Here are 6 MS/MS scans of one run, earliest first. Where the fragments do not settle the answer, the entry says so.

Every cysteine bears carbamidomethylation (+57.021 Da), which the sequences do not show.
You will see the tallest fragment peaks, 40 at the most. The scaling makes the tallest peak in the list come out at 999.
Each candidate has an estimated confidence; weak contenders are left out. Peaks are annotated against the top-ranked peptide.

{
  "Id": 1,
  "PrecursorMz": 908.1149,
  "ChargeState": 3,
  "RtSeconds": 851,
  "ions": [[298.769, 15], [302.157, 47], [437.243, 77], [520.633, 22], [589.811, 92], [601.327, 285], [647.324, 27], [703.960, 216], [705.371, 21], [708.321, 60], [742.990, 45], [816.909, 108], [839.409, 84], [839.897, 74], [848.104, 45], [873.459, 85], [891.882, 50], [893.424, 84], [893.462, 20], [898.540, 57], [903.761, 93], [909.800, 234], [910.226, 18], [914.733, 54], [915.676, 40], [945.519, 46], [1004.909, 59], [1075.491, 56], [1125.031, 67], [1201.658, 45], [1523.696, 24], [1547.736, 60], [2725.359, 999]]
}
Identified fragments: {"437.243": "y8^2", "601.327": "y12^2", "705.371": "y6", "839.409": "b20^2", "873.459": "y8", "893.462": "b10", "1201.658": "y12"}
Candidates:
1. APGGGQRPTAAAAAN(+0.98)GGN(+0.98)GVTAPAPHPAQR | low, 55%

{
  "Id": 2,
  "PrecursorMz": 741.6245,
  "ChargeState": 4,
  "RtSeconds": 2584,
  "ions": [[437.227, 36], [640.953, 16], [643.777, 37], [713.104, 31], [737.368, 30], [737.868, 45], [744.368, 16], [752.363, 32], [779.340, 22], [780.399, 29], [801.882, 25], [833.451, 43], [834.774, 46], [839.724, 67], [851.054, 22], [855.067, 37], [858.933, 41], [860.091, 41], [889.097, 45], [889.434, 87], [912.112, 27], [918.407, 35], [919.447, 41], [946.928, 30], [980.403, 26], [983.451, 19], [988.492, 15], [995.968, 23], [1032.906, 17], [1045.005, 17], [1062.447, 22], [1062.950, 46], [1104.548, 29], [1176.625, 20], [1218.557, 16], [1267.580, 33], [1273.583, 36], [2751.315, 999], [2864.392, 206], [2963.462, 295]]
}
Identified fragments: {"737.368": "y13^2", "737.868": "y13^2 iso1", "801.882": "y14^2", "988.492": "parent^3", "1267.580": "b22^2", "2751.315": "y24", "2864.392": "y25", "2963.462": "parent"}
Candidates:
1. VLSSQN(+0.98)GREYLLEEEQRGGEEEIVAK | very low, 35%
2. VLSSQNGREYLLEEEQRGGEEEIVAK selected as M+1 | very low, 5%

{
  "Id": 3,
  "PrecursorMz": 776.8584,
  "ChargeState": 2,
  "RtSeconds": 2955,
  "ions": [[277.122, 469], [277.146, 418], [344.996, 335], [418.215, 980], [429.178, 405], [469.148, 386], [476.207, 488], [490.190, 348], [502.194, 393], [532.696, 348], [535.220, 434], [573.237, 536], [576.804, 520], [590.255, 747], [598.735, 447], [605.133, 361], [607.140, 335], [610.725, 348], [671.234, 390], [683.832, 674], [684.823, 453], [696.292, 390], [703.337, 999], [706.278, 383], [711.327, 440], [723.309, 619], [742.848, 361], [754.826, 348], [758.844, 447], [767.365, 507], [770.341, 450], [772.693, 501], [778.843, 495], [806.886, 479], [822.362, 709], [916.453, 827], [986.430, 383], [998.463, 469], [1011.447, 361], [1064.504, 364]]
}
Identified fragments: {"476.207": "y4", "490.190": "b5", "573.237": "y5-17", "590.255": "y5", "683.832": "y12-18^2", "703.337": "y6", "916.453": "y8"}
Candidates:
1. N(-17.03)ATGYFNVLNDEGR | very low, 35%

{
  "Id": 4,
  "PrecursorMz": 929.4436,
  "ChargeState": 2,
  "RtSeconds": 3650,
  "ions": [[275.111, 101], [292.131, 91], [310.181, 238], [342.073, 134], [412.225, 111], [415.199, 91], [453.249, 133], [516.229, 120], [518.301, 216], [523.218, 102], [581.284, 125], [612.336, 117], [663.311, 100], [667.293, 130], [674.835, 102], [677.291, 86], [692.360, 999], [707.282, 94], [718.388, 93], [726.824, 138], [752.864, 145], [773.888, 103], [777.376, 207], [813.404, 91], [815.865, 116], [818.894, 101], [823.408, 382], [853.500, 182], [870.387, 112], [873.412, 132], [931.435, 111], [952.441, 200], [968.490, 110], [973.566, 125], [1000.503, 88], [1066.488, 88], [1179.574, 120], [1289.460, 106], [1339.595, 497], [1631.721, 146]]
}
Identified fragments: {"292.131": "int YQ", "310.181": "y2", "518.301": "b4", "581.284": "y10-18^2", "692.360": "y6", "815.865": "y13^2", "823.408": "y7", "952.441": "y8", "1066.488": "y9", "1179.574": "y10", "1339.595": "y11"}
Candidates:
1. IIYQCLNEMPDGLYK selected as M+1 | moderate, 75%
2. IIYQ(+0.98)CLNEMPDGLYK | very low, 15%
A deamidated peptide is hard to tell from a heavier isotope of the unmodified one.
Source protein: NADH dehydrogenase subunit 7 (CHLRE_09g405850v5, Q6V9A8); Location: 347-361

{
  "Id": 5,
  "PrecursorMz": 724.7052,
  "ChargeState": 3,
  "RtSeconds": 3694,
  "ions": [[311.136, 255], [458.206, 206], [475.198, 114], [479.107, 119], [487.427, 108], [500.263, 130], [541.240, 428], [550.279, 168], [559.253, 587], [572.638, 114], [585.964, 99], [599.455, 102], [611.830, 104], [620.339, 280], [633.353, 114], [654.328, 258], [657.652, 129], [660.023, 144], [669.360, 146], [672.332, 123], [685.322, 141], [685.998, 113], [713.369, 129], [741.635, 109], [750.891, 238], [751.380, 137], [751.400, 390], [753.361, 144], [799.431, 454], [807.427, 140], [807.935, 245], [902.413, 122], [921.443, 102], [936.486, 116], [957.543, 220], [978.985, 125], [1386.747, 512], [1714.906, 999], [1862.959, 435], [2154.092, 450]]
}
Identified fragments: {"311.136": "b3", "458.206": "b4", "541.240": "b5-18", "559.253": "b5", "611.830": "y12-17^2", "620.339": "y12^2", "654.328": "b6-18", "672.332": "b6", "750.891": "y14^2", "807.427": "y15^2", "807.935": "y15^2 iso1", "957.543": "y9", "1386.747": "y13", "1714.906": "y16"}
Candidates:
1. VN(-17.03)NFTLNFGPQHPAAHGVLR | very low, 20%
2. VNN(-17.03)FTLNFGPQHPAAHGVLR | very low, 20%
Same sequence; the site is what is uncertain.

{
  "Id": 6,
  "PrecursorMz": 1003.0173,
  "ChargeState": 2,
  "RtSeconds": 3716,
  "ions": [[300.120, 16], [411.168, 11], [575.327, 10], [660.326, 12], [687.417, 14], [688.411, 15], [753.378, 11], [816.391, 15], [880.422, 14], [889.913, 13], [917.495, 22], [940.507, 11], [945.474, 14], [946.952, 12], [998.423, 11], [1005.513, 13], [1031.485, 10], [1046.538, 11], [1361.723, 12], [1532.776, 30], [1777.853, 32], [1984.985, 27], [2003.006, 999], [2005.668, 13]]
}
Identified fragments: {"687.417": "y6", "753.378": "b7-18", "880.422": "y15-17^2", "917.495": "y8", "945.474": "y16^2", "1046.538": "y9", "1532.776": "y13", "2003.006": "parent"}
Candidates:
1. LLEN(+0.98)GDKWETEIATNLR selected as M+2 | moderate, 80%

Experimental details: Sample source (organism): Chlamydomonas reinhardtii. Proteins were digested with trypsin. Run on Q Exactive.